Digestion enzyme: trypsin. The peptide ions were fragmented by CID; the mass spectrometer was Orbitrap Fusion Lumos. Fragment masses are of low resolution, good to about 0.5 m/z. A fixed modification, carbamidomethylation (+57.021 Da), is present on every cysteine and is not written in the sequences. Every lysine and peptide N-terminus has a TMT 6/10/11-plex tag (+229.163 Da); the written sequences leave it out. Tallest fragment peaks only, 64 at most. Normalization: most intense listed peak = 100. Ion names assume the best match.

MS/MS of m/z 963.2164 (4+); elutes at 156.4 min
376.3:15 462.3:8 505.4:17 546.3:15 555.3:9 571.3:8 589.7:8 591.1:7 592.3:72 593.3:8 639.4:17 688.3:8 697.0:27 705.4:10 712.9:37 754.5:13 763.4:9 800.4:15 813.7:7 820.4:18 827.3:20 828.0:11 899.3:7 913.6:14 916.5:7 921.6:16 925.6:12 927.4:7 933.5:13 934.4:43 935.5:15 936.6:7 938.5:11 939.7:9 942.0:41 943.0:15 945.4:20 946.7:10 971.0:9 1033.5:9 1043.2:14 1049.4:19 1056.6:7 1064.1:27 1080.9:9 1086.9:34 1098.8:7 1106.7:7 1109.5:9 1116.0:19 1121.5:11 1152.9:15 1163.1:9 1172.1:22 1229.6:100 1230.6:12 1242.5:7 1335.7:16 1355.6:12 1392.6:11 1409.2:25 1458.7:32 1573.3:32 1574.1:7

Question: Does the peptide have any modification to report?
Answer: No, there is none to report.

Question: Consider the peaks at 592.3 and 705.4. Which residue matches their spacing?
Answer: A difference of 113.1 is observed; it matches leucine or isoleucine (L/I), residue mass 113.1.

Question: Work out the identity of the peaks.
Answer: 376.3 is y1 | 462.3 is b7(2+) | 505.4 is y2 | 555.3 is b9(2+) or b4-17 | 591.1 is y8(2+) | 592.3 is y3 | 593.3 is y3 isotope | 697.0 is y10(2+) | 705.4 is y4 | 712.9 is b12(2+) | 754.5 is y11(2+) or b13-18(2+) | 763.4 is b13(2+) | 820.4 is y5 | 913.6 is b16(2+) | 916.5 is y6-18 | 934.4 is y6 | 935.5 is y6 isotope | 971.0 is b17(2+) | 1033.5 is y7 | 1064.1 is b18(2+) | 1098.8 is y17(2+) | 1109.5 is b9 | 1121.5 is b19(2+) | 1163.1 is y18(2+) or b20-18(2+) | 1172.1 is b20(2+) | 1229.6 is b21(2+) | 1335.7 is b23(2+) | 1392.6 is y10 | 1409.2 is b24(2+) | 1458.7 is b25(2+) | 1573.3 is b27(2+)

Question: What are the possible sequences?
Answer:
1. SVVGHDVSVSVETQGDDWDTDPDFVNDISEK (very high)

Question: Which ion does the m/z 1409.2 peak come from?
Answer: m/z 1409.2, ion b24(2+), the first 24 residues (SVVGHDVSVSVETQGDDWDTDPDF), charge 2+.

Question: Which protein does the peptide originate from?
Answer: Hematopoietic lineage cell-specific protein (HCLS1, P14317), residues 4 to 34.

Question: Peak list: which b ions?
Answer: b7, b9, b12, b13, b16, b17, b18, b19, b20, b21, b23, b24, b25 and b27.